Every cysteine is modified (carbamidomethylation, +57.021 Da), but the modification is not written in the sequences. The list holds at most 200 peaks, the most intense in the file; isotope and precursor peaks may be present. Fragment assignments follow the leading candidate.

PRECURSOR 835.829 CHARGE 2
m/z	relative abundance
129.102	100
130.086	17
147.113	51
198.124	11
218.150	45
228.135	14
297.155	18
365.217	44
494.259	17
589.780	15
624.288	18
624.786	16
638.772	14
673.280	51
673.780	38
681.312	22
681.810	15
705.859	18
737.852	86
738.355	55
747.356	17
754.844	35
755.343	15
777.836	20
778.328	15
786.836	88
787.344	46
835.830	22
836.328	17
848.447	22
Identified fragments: 147.11 is y1, 218.15 is y2, 365.22 is y3, 494.26 is y4, 848.45 is y7, 638.77 is y11^2, 228.14 is b2, 129.10 is y1-H2O, 130.09 is y1-NH3, 589.78 is y11-H3PO4^2, 673.28 is y12-H3PO4^2, 297.16 is b3-H3PO4, 786.84 is precursor-H3PO4^2, 835.83 is precursor^2, 673.78 is y12-H3PO4^2 M+1, 787.34 is precursor-H3PO4^2 M+1, 836.33 is precursor^2 M+1
Proposed sequence: INS[+79.9663]GGM[+15.9949]S[+79.9663]PEKEFAK, near certain
Modifications: phosphorylation on S3, oxidation on M6 and phosphorylation on S7 | Elemental formula: C64H105N17O29P2S | Intensity explained: 64% | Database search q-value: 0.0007 | From protein: AO13 ankyrin (unc-44, Q17343) | Residues: 900-913 | Species: Caenorhabditis elegans | Precursor neutral mass: 1669.643 Da | Order taken from the database: I1-N2, G4-S7, P8-K10

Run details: This one is from Caenorhabditis elegans. The sample: material: whole animals, neuronal proteins labelled by TurboID; genotype: pan-neuronal pkc-1(A160E) gain of function; pan-neuronal TurboID; time: young adult; extract: streptavidin-enriched proteins, phosphopeptides. Cleaved with trypsin. Peptides were fragmented with HCD and the spectra were recorded on Q Exactive HF.